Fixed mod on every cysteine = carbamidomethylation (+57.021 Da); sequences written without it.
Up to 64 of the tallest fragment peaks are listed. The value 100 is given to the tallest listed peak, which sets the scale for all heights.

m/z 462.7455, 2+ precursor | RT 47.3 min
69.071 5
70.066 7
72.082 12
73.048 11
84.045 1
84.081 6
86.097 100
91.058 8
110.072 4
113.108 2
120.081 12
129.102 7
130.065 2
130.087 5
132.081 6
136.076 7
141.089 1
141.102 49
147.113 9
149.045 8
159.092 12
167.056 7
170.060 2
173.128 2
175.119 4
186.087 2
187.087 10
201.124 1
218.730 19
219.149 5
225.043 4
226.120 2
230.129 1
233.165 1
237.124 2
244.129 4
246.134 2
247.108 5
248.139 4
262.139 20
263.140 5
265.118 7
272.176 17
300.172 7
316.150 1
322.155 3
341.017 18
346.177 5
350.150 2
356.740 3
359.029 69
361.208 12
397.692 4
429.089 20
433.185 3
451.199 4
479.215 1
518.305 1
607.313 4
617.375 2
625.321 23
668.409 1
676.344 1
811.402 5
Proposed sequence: IWYTVDK - 98%
PTMs: none
Formula: C45H65N9O12
Calculated monoisotopic mass: 923.4753 Da
Precursor error: +1.3 ppm
Bonds covered: 5 of 6
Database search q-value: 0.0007
Measured neutral mass: 923.476 Da
Stretches of unproven order: Y3-T4
Explained peaks:
72.082 immonium V
84.081 immonium K-NH3
86.097 immonium L/I
129.102 y1-H2O
130.087 y1-NH3
136.076 immonium Y
147.113 y1
159.092 immonium W
173.128 int. TV-CO
201.124 int. TV
237.124 int. YT-CO
244.129 y2-H2O
247.108 int. YT-H2O
262.139 y2
265.118 int. YT
272.176 a2
300.172 b2
316.150 int. TVD
322.155 int. WY-CO
350.150 int. WY
361.208 y3
397.692 y6-NH3^2
433.185 int. WYT-H2O
451.199 int. WYT
479.215 int. YTVD
607.313 y5-H2O
625.321 y5
811.402 y6

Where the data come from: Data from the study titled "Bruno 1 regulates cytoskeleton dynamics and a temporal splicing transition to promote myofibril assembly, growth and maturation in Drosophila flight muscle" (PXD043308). Species: Drosophila melanogaster. Conditions of this sample: material: flight muscle. Proteins were proteolysed with trypsin. Recorded with HCD fragmentation (instrument: Q Exactive HF).